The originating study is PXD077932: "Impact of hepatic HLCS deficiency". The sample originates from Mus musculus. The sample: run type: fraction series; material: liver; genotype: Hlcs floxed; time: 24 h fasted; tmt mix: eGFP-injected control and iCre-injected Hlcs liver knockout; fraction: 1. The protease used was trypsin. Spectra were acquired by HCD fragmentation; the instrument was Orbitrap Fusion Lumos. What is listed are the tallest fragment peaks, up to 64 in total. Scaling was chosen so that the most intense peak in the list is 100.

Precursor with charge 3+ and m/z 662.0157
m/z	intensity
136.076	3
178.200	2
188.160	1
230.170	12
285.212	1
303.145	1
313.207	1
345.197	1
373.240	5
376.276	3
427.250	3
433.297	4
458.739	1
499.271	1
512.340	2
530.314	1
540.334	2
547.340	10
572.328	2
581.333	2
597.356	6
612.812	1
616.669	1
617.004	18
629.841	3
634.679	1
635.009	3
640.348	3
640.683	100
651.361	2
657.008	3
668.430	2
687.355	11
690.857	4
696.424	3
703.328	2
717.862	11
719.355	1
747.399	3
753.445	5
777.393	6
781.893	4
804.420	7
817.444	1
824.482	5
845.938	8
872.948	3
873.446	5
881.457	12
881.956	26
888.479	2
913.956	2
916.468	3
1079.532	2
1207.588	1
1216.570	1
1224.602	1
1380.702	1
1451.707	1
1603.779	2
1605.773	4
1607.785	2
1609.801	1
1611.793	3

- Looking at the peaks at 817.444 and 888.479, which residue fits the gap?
  They sit 71.035 apart, and that matches alanine (A) (residue mass 71.037).

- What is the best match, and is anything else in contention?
  [+229.1629]-M[+15.9949]NLGVGAYRDDNGK[+229.1629]
Assignment confidence: 99%

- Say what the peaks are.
  immonium Y at 136.076, cleaved tag at 230.170, y1 at 376.276, b2-CH4SO at 427.250, y2 at 433.297, y6-NH3^2 at 458.739, y3-NH3 at 530.314, b3-CH4SO at 540.334, y3 at 547.340, b4-CH4SO at 597.356, y9^2 at 612.812, parent-CH4SO^3 at 640.683, y11^2 at 690.857, b5-CH4SO at 696.424, b11^2 at 719.355, y12^2 at 747.399, b6-CH4SO at 753.445, y5 at 777.393, y13^2 at 804.420, b6 at 817.444, b7-CH4SO at 824.482, b7 at 888.479, y6-NH3 at 916.468, y7-NH3 at 1079.532, y9-NH3 at 1207.588, y11 at 1380.702

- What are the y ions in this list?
  y1, y2, y3, y5, y9, y11, y12 and y13.